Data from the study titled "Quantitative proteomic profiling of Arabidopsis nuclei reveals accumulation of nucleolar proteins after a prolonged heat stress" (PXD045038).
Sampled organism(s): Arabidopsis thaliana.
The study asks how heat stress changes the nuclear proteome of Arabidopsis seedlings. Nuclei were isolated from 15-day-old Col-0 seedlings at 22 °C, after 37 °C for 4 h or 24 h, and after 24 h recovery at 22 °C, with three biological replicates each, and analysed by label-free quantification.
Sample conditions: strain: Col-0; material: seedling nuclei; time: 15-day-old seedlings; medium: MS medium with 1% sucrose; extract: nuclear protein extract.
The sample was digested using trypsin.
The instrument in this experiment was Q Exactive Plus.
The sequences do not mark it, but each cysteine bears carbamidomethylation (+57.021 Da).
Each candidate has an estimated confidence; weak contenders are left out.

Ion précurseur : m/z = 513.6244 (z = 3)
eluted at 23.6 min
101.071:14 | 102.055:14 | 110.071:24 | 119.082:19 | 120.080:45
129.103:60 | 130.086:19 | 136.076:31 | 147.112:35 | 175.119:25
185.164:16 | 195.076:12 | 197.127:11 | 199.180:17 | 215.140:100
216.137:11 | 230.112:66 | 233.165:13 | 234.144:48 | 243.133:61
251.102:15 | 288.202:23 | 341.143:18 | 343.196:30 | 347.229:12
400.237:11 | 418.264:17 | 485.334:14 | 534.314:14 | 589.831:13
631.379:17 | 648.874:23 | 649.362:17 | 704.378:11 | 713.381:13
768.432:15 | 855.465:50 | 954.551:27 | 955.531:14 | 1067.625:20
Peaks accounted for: 101.071: Imm-Q, 102.055: Imm-E, 110.071: Imm-H, 129.103: y1-18, 130.086: y1-17, 147.112: y1, 215.140: a2, 216.137: y2-18, 230.112: int. TQ, 234.144: y2, 243.133: b2, 343.196: int. TQL, 347.229: y3, 418.264: y4, 534.314: y10^2, 589.831: y11-17^2, 631.379: y6, 648.874: y12^2, 704.378: y13-18^2, 713.381: y13^2, 768.432: y7, 855.465: y8, 954.551: y9, 1067.625: y10
Best candidate: IETQLVSHNVALSK - 0.99
PTMs: none | Formula: C67H115N19O22 | Error: +3.2 ppm | Share of listed intensity explained: 70% | Backbone bonds with an ion: 11 of 13 | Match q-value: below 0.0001 | Residues whose order the peaks leave open: T3-Q4, N9-V10